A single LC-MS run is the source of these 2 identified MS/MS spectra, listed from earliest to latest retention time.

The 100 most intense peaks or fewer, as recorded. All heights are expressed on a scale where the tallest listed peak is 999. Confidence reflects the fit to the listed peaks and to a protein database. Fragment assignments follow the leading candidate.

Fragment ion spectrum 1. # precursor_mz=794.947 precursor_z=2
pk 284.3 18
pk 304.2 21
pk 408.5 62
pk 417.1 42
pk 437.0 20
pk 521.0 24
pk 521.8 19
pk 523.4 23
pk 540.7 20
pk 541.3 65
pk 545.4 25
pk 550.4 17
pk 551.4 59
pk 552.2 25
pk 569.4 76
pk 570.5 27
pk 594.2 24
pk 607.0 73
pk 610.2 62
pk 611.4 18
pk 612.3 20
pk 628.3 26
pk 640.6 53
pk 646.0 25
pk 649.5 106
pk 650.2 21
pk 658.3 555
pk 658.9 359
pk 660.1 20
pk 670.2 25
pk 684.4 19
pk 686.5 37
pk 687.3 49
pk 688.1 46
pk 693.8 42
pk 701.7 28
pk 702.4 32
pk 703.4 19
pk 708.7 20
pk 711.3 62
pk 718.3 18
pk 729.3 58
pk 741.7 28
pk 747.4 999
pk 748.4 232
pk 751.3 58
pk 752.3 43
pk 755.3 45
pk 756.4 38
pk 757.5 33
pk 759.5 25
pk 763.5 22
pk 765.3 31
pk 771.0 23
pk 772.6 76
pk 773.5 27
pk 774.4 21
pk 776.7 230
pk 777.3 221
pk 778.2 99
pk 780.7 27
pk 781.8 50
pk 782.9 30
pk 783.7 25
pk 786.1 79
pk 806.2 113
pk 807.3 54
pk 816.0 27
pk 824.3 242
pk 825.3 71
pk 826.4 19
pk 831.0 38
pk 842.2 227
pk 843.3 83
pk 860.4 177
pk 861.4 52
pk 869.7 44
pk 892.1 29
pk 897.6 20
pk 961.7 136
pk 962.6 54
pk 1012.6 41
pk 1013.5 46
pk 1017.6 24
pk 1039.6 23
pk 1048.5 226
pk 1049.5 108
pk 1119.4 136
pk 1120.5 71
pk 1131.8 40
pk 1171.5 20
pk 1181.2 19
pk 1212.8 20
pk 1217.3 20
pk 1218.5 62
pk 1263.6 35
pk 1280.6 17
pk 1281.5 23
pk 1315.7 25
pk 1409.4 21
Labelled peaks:
ion	m/z
b5+	541.3
b6-H2O+	610.2
b6-H2O+ M+1	611.4
b6+	628.3
y12-H2O++	649.5
y12++	658.3
b7-H2O+	711.3
y6+	747.4
y6+ M+1	748.4
b8-H2O+	824.3
b8-H2O+ M+1	825.3
b8+	842.2
b8+ M+1	843.3
y7+	860.4
y7+ M+1	861.4
y8+	961.7
y8+ M+1	962.6
y9+	1048.5
y9+ M+1	1049.5
y10+	1119.4
y10+ M+1	1120.5
y11+	1218.5
b12+	1280.6
y12+	1315.7
Plausible peptides: {"WSPVASTLPELVQR[Label:13C(6)]": "99%"}
Protein's organism: Mus musculus

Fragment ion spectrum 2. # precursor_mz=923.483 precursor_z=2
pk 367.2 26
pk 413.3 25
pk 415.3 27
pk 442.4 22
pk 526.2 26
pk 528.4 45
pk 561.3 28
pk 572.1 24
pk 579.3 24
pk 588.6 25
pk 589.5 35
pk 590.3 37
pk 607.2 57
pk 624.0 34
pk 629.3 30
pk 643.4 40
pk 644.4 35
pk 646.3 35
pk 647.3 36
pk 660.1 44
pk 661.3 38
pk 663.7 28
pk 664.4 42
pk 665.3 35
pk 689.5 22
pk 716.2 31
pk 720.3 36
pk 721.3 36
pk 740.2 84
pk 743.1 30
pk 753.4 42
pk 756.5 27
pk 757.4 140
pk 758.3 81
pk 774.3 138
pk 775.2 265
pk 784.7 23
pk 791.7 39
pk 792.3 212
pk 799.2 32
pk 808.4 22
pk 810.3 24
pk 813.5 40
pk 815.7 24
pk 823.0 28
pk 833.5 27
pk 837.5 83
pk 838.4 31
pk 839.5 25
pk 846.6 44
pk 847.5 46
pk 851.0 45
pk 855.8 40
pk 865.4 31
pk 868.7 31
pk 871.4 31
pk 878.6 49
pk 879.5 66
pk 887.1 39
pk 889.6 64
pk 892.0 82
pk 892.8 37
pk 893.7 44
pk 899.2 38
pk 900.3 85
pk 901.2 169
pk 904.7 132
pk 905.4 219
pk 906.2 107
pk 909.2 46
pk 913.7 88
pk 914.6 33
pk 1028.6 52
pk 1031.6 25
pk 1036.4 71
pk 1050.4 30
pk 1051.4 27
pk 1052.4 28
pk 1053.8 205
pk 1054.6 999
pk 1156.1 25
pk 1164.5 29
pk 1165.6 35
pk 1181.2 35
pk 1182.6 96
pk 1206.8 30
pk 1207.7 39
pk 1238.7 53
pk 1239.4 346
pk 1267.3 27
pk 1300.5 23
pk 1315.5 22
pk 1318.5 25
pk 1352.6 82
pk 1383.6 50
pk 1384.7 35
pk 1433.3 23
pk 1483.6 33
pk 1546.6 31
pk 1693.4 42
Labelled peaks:
ion	m/z
y3+	413.3
y4+	528.4
a5+	579.3
b5-NH3+	590.3
b5+	607.2
b6-H2O+	646.3
b6-NH3+	647.3
b6+	664.4
b7-H2O+	774.3
b7-NH3+	775.2
b7+	792.3
y7+	813.5
b8-H2O+	871.4
y8+	900.3
y10+	1054.6
y11-H2O+	1164.5
y11-NH3+	1165.6
y11+	1182.6
y12+	1239.4
b13-H2O+	1300.5
b13+	1318.5
y13+	1352.6
y14+	1483.6
b15+	1546.6
Plausible peptides: {"FTNMLGQPGSTALDLFK[Label:13C(6)]": "99%"}
Protein's organism: Mus musculus

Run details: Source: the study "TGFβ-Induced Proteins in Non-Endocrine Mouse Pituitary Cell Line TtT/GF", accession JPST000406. Organism: Mus musculus. Conditions of this sample: strain: TtT/GF; material: cultured cells; silac mix: vehicle (light) and SB431542 TGFβ receptor I inhibitor (heavy); fraction: fraction 9. The peptides result from digestion with trypsin. The measurements were made on LTQ Orbitrap. Fragment masses are of low resolution, good to about 0.5 m/z.